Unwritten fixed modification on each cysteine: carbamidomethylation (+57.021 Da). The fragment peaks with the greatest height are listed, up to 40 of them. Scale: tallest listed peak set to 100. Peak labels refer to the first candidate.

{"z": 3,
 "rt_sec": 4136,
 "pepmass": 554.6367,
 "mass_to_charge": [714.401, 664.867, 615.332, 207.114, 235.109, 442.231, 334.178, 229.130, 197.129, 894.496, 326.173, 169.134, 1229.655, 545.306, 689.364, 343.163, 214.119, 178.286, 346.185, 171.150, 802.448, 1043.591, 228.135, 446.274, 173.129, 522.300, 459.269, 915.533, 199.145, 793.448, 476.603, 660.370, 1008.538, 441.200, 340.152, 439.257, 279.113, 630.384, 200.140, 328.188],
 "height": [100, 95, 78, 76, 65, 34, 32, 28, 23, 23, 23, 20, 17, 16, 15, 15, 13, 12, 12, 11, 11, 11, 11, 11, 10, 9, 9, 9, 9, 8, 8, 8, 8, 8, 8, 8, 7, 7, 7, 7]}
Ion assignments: int VV-CO at 171.150, int VV at 199.145, a2 at 207.114, b2 at 235.109, b3 at 334.178, int VGEG at 343.163, y13+++ at 476.603, y9++ at 522.300, y11++ at 615.332, y12++ at 664.867, y5 at 689.364, y13++ at 714.401, y6 at 802.448, y7 at 915.533, y9 at 1043.591, y11 at 1229.655
What it could be:
- AYVVGEGALIHELYK: 99%
Chemical formula: C78H120N18O22
Monoisotopic mass: 1660.8825 Da
Precursor mass error: +3.5 ppm
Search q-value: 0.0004

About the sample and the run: The origin of the sample is Escherichia coli. The protease here was trypsin. MS instrument: Orbitrap Fusion Lumos | fragmentation: HCD.